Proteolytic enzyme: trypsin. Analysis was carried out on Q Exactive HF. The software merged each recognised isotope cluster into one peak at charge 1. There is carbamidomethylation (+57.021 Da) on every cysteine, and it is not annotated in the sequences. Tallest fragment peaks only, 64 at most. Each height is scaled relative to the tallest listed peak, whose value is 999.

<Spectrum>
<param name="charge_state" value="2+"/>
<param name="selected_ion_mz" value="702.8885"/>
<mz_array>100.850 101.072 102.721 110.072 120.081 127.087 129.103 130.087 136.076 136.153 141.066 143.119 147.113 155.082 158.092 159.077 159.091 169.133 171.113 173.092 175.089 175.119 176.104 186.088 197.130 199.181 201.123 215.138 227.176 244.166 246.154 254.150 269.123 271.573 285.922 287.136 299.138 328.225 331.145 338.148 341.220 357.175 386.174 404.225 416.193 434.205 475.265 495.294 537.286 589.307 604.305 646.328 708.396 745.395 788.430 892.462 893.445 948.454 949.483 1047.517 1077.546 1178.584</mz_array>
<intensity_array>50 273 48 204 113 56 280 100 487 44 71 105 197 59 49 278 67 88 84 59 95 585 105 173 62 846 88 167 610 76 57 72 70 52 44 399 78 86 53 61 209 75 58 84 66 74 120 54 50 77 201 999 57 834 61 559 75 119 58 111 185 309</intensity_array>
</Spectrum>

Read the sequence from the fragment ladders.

In neutral form, the 2+ precursor at m/z 702.8885 has a mass of 1403.762 Da.

y ions: C-terminus first, starting mass water plus a proton (19.018):
y1 175.119: +156.101 = R
y2 246.154: +71.035 = A
y4 404.225: +158.071 = a gap that fits A + S, or G + T (order open)
y5 475.265: +71.040 = A
y6 589.307: +114.042 = N
y7 646.328: +57.021 = G
y8 745.395: +99.067 = V
y9 892.462: +147.067 = F
y11 1077.546: +185.084 = a gap that fits A + N, or G + Q (order open)
y12 1178.584: +101.038 = T
Difference between MH+ and the last y ion: 226.19 = possibly L/I + L/I

The b series goes from the N-terminus, and its starting value is a proton (1.007):
b2 227.176: +226.169 = possibly L/I + L/I
b3 328.225: +101.049 = T

So far the sequence reads <226.169>T<185.084>FVGNA<158.071>AR, with masses in place of the unread parts.

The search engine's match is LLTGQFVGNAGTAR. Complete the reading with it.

226.169 = LL (calculated 226.168)
185.084 = GQ (calculated 185.080)
158.071 = GT (calculated 158.069)
Its calculated mass is 1403.752 Da, and the precursor gives 1403.762.

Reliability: fairly confident, 90%
Peak labels: immonium Q (101.072), immonium F (120.081), internal TG-H2O (141.066), internal TA-H2O (155.082), y1-NH3 (158.092), internal TG (159.077), internal TA (173.092), y1 (175.119), internal GQ (186.088), internal LT-H2O (197.130), a2 (199.181), internal LT (215.138), b2 (227.176), y2 (246.154), internal TGQ-H2O (269.123), internal TGQ (287.136), b3 (328.225), y4 (404.225), internal TGQF (434.205), y5 (475.265), b5-H2O (495.294), y6 (589.307), y7 (646.328), y8 (745.395), y9 (892.462), y11 (1077.546), y12 (1178.584)